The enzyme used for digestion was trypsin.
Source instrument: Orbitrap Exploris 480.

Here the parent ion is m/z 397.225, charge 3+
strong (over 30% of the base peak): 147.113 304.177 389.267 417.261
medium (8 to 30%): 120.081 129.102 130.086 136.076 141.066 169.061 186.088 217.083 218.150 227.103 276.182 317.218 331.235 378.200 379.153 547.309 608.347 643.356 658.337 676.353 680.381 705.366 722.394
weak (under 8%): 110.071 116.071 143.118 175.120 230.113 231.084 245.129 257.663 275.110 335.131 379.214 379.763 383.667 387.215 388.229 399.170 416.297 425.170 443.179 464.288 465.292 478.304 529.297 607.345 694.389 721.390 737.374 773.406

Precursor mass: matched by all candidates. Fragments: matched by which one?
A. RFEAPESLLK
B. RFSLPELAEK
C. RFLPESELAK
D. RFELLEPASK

Selected: C, RFLPESELAK. b and y ions that find a matching peak: 2 for A, 2 for B, 10 for C and 2 for D.

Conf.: confident
Labelled peaks: {"417.261": "b3", "304.177": "b2", "147.113": "y1", "389.267": "a3", "129.102": "y1-H2O", "547.309": "y5", "218.150": "y2", "130.086": "y1-NH3", "120.081": "immonium F", "676.353": "y6", "331.235": "y3", "276.182": "a2", "217.083": "ES internal", "658.337": "y6-H2O", "643.356": "b5", "378.200": "y7-H2O^2+", "227.103": "PE internal", "773.406": "y7", "443.179": "PESE internal", "529.297": "y5-H2O", "257.663": "b4^2+"}